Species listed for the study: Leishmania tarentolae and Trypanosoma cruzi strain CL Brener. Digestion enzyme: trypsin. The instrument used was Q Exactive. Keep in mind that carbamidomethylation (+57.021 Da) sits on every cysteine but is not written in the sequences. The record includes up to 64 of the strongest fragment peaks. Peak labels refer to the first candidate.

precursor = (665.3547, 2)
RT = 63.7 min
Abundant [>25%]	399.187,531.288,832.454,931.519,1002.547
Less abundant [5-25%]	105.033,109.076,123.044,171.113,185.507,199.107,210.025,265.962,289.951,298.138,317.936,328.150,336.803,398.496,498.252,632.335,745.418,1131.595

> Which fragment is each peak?
- 531.288: y(5)
- 632.335: y(6)
- 745.418: y(7)
- 832.454: y(8)
- 931.519: y(9)
- 1002.547: y(10)
- 1131.595: y(11)
- 199.107: b(2)
- 328.150: b(3)
- 399.187: b(4)
- 498.252: b(5)
- 171.113: a(2)
- 298.138: PEA internal

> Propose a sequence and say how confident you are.
TPEAVSITPGTTR [confident, 99%]

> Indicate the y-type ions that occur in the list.
y5, y6, y7, y8, y9, y10 and y11.

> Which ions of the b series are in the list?
b2, b3, b4 and b5.

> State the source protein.
G domain-containing protein (ECC02_002690, A0A7J6YBE2, Trypanosoma cruzi), residues 201 to 213.

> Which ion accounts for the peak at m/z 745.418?
m/z 745.418 is identified as y(7), representing the last 7 residues (ITPGTTR), charge 1+.